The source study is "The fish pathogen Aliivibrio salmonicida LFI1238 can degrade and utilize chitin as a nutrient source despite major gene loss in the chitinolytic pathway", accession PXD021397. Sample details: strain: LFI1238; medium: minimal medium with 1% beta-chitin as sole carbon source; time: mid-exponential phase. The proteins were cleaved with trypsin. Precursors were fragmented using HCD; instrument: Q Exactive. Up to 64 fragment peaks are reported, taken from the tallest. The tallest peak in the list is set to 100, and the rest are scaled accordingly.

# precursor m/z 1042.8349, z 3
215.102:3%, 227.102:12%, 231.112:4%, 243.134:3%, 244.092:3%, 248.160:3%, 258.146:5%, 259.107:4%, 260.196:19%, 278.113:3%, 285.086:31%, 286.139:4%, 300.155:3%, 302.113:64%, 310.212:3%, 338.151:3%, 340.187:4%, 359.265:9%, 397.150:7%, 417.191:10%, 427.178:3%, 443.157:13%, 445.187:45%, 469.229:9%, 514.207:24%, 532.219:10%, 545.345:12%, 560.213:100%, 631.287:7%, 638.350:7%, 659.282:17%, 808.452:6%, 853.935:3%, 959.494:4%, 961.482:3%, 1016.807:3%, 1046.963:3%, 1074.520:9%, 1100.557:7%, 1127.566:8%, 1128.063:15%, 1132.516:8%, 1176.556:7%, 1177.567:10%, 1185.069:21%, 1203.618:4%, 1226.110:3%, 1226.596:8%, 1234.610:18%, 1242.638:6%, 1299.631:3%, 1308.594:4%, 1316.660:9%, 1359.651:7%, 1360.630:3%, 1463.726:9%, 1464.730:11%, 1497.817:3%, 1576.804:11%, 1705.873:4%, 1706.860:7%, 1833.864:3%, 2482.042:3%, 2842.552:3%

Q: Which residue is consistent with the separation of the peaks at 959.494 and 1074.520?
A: Difference 115.026, in line with aspartate (D) (residue mass 115.027).

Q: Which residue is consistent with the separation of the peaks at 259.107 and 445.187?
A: They sit 186.080 apart, and that matches tryptophan (W) (residue mass 186.079).

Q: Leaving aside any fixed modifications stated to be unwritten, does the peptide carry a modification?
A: Yes. Mods: cyclisation to pyroglutamate on the N-terminus.

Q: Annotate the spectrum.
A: {"y2": 260.196, "y3": 359.265, "y4": 545.345, "y8": 959.494, "y9": 1074.520, "y11": 1316.660, "y12": 1463.726, "y13": 1576.804, "y19²⁺": 1127.566, "y20²⁺": 1185.069, "y21²⁺": 1234.610, "b2": 259.107, "b3": 445.187, "b4": 560.213, "b5": 659.282, "y11-NH3": 1299.631, "y20-NH3²⁺": 1176.556, "b3-H2O": 427.178, "b19-H2O²⁺": 1132.516, "a2": 231.112, "a3": 417.191, "a4": 532.219, "a5": 631.287, "DV internal": 215.102, "EL internal": 243.134, "YN internal": 278.113, "DGL internal": 286.139, "WD internal": 302.113, "y19²⁺ M+1": 1128.063, "y12 M+1": 1464.730}

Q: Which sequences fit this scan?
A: [-17.0265]-QFWDVVDGLYNTELFNKDNNGEWVLK
Estimated confidence: high

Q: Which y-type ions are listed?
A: y2, y3, y4, y8, y9, y11, y12, y13, y19, y20 and y21.

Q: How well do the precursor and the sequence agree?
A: m/z calculated: 1042.8330. Resulting error: +1.9 ppm.